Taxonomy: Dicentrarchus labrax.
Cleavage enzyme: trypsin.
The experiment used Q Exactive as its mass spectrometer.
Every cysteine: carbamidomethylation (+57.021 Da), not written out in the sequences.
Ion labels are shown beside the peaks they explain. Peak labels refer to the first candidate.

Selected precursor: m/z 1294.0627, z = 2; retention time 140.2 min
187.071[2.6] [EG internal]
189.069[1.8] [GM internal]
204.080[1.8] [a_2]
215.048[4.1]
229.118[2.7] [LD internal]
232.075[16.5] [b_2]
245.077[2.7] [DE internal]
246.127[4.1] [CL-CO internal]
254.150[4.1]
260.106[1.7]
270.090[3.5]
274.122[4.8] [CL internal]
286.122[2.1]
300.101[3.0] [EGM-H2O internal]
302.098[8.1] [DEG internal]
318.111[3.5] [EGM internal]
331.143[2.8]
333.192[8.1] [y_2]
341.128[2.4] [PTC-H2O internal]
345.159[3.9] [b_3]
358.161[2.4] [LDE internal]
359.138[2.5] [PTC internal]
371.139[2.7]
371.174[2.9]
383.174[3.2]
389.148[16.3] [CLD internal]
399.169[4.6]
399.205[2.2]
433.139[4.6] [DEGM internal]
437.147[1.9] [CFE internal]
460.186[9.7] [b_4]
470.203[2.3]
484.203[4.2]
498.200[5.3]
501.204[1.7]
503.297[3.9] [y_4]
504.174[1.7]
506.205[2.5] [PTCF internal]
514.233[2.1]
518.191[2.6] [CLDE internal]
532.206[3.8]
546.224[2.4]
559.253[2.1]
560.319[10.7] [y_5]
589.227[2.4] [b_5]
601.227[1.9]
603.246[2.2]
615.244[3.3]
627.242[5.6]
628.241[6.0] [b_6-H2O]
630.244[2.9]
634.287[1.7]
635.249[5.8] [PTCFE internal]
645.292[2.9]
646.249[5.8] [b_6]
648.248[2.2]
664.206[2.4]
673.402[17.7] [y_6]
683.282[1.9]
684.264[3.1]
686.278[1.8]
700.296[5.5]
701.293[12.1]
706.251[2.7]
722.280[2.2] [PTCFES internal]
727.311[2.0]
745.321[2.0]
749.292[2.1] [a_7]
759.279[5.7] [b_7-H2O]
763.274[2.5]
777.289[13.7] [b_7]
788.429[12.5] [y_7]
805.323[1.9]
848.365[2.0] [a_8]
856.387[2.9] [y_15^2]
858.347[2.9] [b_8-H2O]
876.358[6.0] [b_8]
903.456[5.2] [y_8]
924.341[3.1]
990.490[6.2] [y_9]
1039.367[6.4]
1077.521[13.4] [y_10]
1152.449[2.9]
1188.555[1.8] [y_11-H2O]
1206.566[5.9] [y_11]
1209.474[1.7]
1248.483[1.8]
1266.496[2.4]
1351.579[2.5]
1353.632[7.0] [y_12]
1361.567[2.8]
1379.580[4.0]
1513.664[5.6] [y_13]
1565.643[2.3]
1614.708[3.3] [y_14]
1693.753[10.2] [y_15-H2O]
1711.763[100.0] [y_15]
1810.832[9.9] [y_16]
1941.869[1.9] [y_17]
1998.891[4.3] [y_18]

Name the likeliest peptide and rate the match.
ACLDEGMVPTCFESSDDLGGLWK, confident

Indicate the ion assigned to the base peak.
The ion at m/z 1711.763 is y_15, corresponding to the last 15 residues (PTCFESSDDLGGLWK), charge 1+.

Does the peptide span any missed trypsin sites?
No missed sites.

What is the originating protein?
Flavin-containing monooxygenase (LOC127350568, A0A8C4DID8), residues 20 to 42.

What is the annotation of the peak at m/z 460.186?
m/z 460.186 is b_4: the first 4 residues (ACLD), charge 1+.